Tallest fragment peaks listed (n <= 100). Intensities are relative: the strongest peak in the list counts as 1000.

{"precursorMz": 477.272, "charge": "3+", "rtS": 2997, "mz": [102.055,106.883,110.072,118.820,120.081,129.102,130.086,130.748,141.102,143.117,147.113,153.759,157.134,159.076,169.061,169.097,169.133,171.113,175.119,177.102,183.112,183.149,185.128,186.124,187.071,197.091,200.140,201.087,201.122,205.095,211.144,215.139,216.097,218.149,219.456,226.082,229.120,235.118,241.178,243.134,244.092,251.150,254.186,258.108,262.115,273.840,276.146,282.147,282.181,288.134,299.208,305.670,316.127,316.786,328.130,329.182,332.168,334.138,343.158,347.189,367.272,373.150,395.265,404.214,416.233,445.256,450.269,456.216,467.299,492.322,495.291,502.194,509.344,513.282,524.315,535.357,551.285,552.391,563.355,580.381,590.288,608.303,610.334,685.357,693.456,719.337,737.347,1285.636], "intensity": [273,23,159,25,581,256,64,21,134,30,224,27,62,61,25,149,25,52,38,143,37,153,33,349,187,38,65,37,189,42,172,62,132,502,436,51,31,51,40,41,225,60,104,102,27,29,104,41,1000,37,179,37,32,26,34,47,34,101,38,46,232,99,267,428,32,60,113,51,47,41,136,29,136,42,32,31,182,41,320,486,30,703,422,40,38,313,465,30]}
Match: [+57.0215]-IKPLAIEGFGEAK, 0.55; else IK[+57.0215]PLAIEGFGEAK, 0.35
Precursor neutral mass: 1428.794 Da
Interpreted peaks (top candidate): y1 (147.113); y2 (218.149); y3 (347.189); y4 (404.214); y5 (551.285); y5^2+ (276.146); y6 (608.303); y7 (737.347); b1 (171.113); b2 (299.208); b4 (509.344); b5 (580.381); y1-18 (129.102); y1-17 (130.086); y2-18 (200.140); y2-17 (201.122); y3-18 (329.182); y6-18 (590.288); y7-18 (719.337); b2-17 (282.181); b2-18^2+ (141.102); b4-17 (492.322); b5-17 (563.355); a1 (143.117); LA-28 internal (157.134); EG-28 internal (159.076); EG-18 internal (169.061); GF-28 internal (177.102); PL-28 internal (183.149); LA internal (185.128); EG internal (187.071); EA internal (201.087); GF internal (205.095); PL internal (211.144); IE-28 internal (215.139); IE internal (243.134); GEA internal (258.108); EGF-18 internal (316.127); EGF internal (334.138); PLAI internal (395.265); imm. E (102.055); imm. F (120.081)

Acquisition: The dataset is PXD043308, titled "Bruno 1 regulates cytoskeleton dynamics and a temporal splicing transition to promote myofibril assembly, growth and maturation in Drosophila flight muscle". The biological source of the sample is Drosophila melanogaster. Sample conditions: material: flight muscle. The enzyme used for digestion was trypsin. The peptide ions were fragmented by HCD; the mass spectrometer was Q Exactive HF.